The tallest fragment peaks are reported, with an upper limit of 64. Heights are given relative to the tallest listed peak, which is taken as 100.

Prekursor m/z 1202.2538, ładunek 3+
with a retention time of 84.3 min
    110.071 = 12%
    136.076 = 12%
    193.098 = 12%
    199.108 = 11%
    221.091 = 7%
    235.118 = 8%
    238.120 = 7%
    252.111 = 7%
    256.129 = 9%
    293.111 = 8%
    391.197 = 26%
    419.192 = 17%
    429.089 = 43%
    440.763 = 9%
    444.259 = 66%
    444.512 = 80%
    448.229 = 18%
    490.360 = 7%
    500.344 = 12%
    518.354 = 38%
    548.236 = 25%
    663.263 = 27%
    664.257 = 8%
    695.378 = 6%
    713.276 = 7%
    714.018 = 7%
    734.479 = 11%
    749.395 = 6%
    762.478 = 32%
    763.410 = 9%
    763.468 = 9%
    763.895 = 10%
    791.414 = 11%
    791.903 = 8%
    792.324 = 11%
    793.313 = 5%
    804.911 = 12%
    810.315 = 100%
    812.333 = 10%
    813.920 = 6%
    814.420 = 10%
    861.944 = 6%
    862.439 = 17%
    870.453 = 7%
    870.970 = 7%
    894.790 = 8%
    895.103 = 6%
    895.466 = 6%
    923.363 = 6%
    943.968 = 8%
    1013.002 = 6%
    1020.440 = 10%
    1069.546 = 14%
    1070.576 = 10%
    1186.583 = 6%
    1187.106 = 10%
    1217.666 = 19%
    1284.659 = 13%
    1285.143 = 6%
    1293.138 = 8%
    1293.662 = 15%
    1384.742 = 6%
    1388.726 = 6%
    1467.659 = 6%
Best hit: (itraq4)-TK(itraq4)PFPWGDGNHTLFHNPHVNPLPTGYEDE (90%)
Molecular formula: C160[13C]6H234N42[15N]2O47; Calculated monoisotopic mass: 3603.7415 Da; Explained intensity: 49%; Cleavages seen: 11 of 28; From protein: Cytochrome c oxidase subunit 6A1, mitochondrial (COX6A1, P12074); Location: 81-109
Annotated peaks: imm(H) 110.071 | imm(Y) 136.076 | PTG-H2O internal 238.120 | PTG internal 256.129 | PTGY internal 419.192 | NPHV internal 448.229 | a2 490.360 | b2-H2O 500.344 | b2 518.354 | PTGYE internal 548.236 | PTGYED internal 663.263 | y6 713.276 | a4 734.479 | b4 762.478 | b12-H2O²⁺ 804.911 | y7 810.315 | b12²⁺ 813.920 | b12²⁺+i 814.420 | b13-NH3²⁺ 861.944 | b13²⁺ 870.453 | y9 1020.440 | b16²⁺ 1069.546 | b18²⁺ 1186.583 | b8 1217.666 | b20-NH3²⁺ 1284.659 | b20²⁺ 1293.138 | b10 1388.726 | y13 1467.659

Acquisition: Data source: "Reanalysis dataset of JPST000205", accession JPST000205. Sample from Homo sapiens. The sample: strain: HCT116; material: cells; health: colorectal cancer; itraq mix: metastatic clone (116, 117) vs non-metastatic parent clone (114, 115). The proteins were cleaved with trypsin. The mass spectrometer was LTQ Orbitrap Velos.